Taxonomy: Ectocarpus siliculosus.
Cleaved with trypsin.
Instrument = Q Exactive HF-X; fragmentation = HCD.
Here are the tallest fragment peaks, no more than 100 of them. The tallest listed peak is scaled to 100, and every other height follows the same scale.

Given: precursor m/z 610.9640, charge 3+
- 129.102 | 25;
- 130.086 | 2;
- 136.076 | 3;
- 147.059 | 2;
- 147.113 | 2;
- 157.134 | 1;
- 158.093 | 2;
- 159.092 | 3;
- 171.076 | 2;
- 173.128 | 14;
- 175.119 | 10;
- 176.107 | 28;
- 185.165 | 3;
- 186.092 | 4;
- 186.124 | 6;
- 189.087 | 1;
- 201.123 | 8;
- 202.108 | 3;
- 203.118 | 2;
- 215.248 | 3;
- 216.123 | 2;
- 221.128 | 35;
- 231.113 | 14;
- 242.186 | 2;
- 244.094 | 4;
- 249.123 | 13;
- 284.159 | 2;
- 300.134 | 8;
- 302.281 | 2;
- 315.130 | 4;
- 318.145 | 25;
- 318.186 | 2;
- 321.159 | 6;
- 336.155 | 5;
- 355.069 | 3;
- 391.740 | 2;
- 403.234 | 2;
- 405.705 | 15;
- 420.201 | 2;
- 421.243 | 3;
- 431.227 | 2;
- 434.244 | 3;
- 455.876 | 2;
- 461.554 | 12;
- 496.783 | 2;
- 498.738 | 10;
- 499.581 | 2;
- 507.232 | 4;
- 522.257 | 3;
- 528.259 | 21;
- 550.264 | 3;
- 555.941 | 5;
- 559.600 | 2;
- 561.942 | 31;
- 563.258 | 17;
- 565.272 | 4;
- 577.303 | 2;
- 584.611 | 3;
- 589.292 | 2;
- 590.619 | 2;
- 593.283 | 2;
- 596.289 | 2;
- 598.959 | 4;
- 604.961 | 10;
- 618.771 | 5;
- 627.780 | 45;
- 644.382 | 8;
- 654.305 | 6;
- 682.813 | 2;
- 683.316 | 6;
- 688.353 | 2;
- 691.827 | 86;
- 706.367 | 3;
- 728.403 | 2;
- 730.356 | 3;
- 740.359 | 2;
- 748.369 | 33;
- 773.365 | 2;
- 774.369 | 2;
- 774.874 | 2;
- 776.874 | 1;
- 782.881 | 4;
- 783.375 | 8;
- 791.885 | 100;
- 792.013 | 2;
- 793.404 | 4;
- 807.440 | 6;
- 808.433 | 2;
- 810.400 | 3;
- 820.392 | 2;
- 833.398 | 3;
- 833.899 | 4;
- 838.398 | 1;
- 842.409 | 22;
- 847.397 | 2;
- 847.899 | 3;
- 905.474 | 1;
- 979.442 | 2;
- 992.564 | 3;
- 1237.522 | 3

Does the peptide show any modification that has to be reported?
None to report.

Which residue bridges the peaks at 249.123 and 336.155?
Here the gap is 87.032, a match for serine (S) with its residue mass of 87.032.

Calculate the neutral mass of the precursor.
1829.870 Da, i.e. (m/z − 1.00728) × 3.

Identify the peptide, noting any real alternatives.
{"FTSIKEEADRFSAACR": "confident, 99%"}

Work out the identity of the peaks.
158.093 [y1-17], 171.076 [int. TS-18], 173.128 [int. SI-28], 175.119 [y1], 189.087 [int. TS], 201.123 [int. SI], 221.128 [a2], 231.113 [b2-18], 242.186 [int. IK], 249.123 [b2], 318.145 [b3-18], 336.155 [b3], 405.705 [y7^2], 420.201 [y4], 431.227 [b4-18], 498.738 [y9^2], 507.232 [y5], 528.259 [y14^3], 561.942 [y15^3], 563.258 [y10^2], 589.292 [b10^2], 604.961 [parent-18^3], 618.771 [y11-18^2], 627.780 [y11^2], 654.305 [y6], 683.316 [y12-17^2], 691.827 [y12^2], 748.369 [y13^2], 782.881 [y14-18^2], 783.375 [y14-17^2], 791.885 [y14^2], 810.400 [y7], 833.398 [y15-18^2], 833.899 [y15-17^2], 842.409 [y15^2], 979.442 [y9-17], 1237.522 [y11-17]